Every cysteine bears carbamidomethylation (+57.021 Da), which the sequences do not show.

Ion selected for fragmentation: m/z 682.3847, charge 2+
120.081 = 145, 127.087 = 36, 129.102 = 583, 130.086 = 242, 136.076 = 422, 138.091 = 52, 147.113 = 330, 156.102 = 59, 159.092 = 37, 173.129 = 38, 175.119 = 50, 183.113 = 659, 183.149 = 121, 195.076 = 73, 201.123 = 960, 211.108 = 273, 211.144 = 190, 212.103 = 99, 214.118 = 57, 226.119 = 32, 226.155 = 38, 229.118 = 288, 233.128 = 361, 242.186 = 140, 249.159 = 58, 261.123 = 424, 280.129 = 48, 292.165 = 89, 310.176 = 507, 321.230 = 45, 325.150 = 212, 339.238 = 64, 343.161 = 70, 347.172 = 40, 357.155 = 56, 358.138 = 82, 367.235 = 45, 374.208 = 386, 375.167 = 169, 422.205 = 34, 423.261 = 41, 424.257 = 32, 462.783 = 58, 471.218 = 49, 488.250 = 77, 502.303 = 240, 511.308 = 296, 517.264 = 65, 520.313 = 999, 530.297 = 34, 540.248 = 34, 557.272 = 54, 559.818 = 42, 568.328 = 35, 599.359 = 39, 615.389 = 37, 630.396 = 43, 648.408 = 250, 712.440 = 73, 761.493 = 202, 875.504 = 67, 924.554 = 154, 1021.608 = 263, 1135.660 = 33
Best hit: EVNPYLKPIYK - 0.99
Mods: none
Monoisotopic mass: 1362.7547 Da
Error: +0.1 ppm
Intensity explained: 82%
Bond coverage: 9 of 10
Protein's organism: Treponema denticola
What each peak is:
147.113,y1
310.176,y2
423.261,y3
520.313,y4
648.408,y5
761.493,y6
924.554,y7
462.783,y7^2
1021.608,y8
511.308,y8^2
1135.660,y9
568.328,y9^2
229.118,b2
343.161,b3
129.102,y1-H2O
130.086,y1-NH3
292.165,y2-H2O
502.303,y4-H2O
559.818,y9-NH3^2
211.108,b2-H2O
325.150,b3-H2O
422.205,b4-H2O
201.123,a2
183.149,int(PI-CO)
211.144,int(PI)
212.103,int(NP)
214.118,int(VN)
226.155,int(KP)
233.128,int(PY-CO)
242.186,int(LK)
261.123,int(PY)
339.238,int(LKP)
374.208,int(PYL)
375.167,int(NPY)
488.250,int(NPYL)
599.359,int(PYLKP)
712.440,int(PYLKPI)
136.076,imm. Y

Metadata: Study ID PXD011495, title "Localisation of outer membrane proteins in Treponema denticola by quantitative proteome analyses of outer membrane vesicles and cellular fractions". Taxon: Treponema denticola ATCC 35405. Digestion protease: trypsin. The spectra were recorded on Q Exactive.